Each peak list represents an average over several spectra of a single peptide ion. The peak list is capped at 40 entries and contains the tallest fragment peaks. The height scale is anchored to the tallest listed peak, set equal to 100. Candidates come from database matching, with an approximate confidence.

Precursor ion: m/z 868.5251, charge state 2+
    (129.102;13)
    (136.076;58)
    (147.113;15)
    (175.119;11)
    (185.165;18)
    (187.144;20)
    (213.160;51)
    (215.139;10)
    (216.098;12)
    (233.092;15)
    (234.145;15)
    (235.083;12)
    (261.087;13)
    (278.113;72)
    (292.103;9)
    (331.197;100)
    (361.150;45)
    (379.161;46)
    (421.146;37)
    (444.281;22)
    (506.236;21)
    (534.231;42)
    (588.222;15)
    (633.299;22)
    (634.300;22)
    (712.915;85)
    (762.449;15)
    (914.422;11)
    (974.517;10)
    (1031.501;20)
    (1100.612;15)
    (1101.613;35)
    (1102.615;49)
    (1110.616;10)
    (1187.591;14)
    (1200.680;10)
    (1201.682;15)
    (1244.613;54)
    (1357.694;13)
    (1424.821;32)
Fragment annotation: 175.119 is y1 +R, 1424.821 is y13, 712.915 is y13++, 762.449 is y14++ +V, 213.160 is b2 +VL, 185.165 is a2
Candidate sequences:
  VLVPTQEAIQKLVAAR (tentative, 60%)

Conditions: Species: Escherichia coli. These are HCD spectra.